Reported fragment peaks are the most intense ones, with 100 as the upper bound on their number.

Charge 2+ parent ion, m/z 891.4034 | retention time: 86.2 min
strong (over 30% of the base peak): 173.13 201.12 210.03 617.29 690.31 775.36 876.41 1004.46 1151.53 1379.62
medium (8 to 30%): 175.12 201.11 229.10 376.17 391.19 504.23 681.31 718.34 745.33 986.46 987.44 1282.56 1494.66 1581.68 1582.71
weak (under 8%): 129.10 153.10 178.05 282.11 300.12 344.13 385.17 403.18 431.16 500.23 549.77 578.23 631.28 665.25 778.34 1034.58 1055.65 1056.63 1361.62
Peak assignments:
y1 175.12
y3 391.19
y5 617.29
y6 718.34
y7 775.36
y8 876.41
y9 1004.46
y10 1151.53
y11 1282.56
y12 1379.62
y12^2 690.31
y13 1494.66
y14 1581.68
b2 201.12
b4 403.18
b5 500.23
b6 631.28
b7 778.34
y9-H2O 986.46
y9-NH3 987.44
y12-H2O 1361.62
y12-H2O^2 681.31
b4-H2O 385.17
a2 173.13
int. PM-CO 201.11
int. PM 229.10
int. SDP-H2O 282.11
int. SDP 300.12
int. DPM 344.13
int. PMF 376.17
int. PMFQ 504.23
Suggested sequence: SISDPMFQTGTPETDR
Probability: 99%
Modified residues: none | Chemical formula: C74H116N20O29S | Calculated monoisotopic mass: 1780.7938 Da | Mass error: -0.9 ppm | Matched intensity: 89% | Bonds covered: 12 of 15 | Source protein: Ribonucleoside-diphosphate reductase subunit beta (nrdB, Q9I4I2) | Location: 231-246

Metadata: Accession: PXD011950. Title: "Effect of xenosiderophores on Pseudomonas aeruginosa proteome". Material from Pseudomonas aeruginosa PAO1 was analysed. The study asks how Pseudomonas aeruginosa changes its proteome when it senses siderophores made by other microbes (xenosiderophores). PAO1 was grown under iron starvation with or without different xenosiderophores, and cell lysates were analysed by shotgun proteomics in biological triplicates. Sample details: strain: PAO1; material: cell lysate; medium: iron-starvation medium. Peptides were produced with trypsin as the protease. Instrument used: Q Exactive.